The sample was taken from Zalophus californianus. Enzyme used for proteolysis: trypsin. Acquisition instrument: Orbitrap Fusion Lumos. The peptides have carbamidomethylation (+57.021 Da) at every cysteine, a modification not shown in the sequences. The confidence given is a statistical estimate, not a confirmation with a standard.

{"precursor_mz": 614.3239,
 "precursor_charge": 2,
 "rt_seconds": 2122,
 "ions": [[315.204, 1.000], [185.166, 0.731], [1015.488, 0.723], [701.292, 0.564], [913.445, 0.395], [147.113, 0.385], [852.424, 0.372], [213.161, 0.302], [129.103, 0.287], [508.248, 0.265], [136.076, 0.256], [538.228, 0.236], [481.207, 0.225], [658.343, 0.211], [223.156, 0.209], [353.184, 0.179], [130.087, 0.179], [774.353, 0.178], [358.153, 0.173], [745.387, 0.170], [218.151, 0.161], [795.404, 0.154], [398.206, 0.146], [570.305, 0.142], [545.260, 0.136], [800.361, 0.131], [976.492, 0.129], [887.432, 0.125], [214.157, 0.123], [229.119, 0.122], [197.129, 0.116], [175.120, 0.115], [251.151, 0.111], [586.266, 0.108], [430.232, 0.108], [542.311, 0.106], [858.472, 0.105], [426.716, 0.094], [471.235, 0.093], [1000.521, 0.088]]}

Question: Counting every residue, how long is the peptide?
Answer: 11 amino acid residues.

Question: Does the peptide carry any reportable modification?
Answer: None to report.

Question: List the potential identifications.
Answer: IVYGHLDDPAK (99%)

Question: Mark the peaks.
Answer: 147.113 -> y1, 218.151 -> y2, 315.204 -> y3, 430.232 -> y4, 545.260 -> y5, 658.343 -> y6, 795.404 -> y7, 398.206 -> y7++, 852.424 -> y8, 426.716 -> y8++, 1015.488 -> y9, 508.248 -> y9++, 213.161 -> b2, 570.305 -> b5, 913.445 -> b8, 129.103 -> y1-H2O, 130.087 -> y1-NH3, 185.166 -> a2, 542.311 -> a5, 223.156 -> internal HL-CO, 229.119 -> internal LD, 251.151 -> internal HL, 358.153 -> internal YGH, 471.235 -> internal YGHL, 481.207 -> internal HLDD, 136.076 -> imm. Y